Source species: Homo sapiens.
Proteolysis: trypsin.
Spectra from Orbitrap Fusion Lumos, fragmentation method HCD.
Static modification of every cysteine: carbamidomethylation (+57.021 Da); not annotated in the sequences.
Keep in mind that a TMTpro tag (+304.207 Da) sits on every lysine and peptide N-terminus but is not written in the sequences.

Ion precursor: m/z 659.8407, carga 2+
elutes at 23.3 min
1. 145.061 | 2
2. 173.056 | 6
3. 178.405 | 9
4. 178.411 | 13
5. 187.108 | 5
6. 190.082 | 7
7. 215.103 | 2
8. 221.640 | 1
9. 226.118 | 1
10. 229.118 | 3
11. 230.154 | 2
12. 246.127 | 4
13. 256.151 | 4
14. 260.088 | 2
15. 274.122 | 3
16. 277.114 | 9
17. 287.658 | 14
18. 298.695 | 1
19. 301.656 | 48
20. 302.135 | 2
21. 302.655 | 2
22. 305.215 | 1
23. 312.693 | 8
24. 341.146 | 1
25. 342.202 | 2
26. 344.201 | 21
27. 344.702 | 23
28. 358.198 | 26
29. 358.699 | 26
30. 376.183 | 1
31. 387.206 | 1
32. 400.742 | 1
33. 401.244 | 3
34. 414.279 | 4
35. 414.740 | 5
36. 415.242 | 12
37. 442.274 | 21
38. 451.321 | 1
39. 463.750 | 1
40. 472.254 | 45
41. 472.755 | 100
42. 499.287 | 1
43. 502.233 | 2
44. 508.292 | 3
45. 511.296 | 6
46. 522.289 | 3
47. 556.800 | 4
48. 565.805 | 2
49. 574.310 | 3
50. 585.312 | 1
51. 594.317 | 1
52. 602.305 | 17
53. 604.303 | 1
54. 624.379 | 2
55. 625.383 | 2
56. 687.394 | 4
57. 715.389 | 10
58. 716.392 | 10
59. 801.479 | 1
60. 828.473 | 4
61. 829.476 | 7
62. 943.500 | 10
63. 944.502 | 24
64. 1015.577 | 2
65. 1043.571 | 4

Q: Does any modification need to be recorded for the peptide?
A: No reportable modification.

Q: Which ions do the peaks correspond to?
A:
y2 +GN 190.082
y3 +S 277.114
y4 +V 376.183
b1 +H 442.274
b2 +C 602.305
b3 +I 715.389
b4 +L 828.473
b4^2 414.740
b5 +D 943.500
b5^2 472.254
y2-NH3 173.056
y3-NH3 260.088
a1 414.279
a2 574.310
a3 687.394
internal-DVS 302.135
internal-ILD 342.202
internal-CIL 387.206
internal-CILD 502.233
whole tag 305.215

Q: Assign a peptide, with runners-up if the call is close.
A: HCILDVSGN (very high)